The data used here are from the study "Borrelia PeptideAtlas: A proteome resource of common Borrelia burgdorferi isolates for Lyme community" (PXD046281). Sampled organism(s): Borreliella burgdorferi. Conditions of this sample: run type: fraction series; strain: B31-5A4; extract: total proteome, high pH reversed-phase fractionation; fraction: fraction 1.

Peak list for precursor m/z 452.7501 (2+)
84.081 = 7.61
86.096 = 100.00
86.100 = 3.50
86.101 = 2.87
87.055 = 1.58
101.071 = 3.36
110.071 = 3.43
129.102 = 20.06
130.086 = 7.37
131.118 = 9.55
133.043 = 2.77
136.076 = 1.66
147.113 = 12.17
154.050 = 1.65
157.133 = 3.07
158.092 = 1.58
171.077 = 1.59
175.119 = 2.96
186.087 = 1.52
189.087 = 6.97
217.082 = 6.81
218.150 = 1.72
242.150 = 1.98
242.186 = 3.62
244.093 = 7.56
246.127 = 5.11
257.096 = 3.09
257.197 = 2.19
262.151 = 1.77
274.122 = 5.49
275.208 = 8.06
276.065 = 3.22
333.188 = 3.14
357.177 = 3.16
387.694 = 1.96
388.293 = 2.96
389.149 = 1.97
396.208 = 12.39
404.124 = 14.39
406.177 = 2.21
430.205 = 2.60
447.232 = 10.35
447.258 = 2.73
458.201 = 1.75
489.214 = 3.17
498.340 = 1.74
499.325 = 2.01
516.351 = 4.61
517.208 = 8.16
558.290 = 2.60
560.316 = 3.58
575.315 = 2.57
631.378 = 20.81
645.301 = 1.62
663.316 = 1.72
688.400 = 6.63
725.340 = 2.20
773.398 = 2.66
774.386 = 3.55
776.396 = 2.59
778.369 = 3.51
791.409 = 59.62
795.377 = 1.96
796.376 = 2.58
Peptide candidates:
#1 IC[Carbamidomethyl]DQLKK (99%)
Mods: carbamidomethylation on C2 | Monoisotopic mass: 903.4848 Da | Mass error: +0.9 ppm | Explained intensity: 75% | Bond coverage: 6 of 6 | Precursor neutral mass: 903.486 Da
Matched peaks: Imm-K-NH3 (84.081) | Imm-L/I (86.096) | Imm-Q (101.071) | y1-H2O (129.102) | y1-NH3 (130.086) | Imm-C(cam) (133.043) | y1 (147.113) | internal-QL (242.150) | internal-LK (242.186) | internal-DQ (244.093) | a2 (246.127) | y2-H2O (257.197) | b2 (274.122) | y2 (275.208) | internal-C[Carbamidomethyl]D (276.065) | internal-DQL (357.177) | y6-NH3++ (387.694) | y3 (388.293) | b3 (389.149) | y6++ (396.208) | internal-C[Carbamidomethyl]DQ (404.124) | a4 (489.214) | y4-H2O (498.340) | y4-NH3 (499.325) | y4 (516.351) | b4 (517.208) | y5 (631.378) | y6-H2O (773.398) | y6-NH3 (774.386) | y6 (791.409)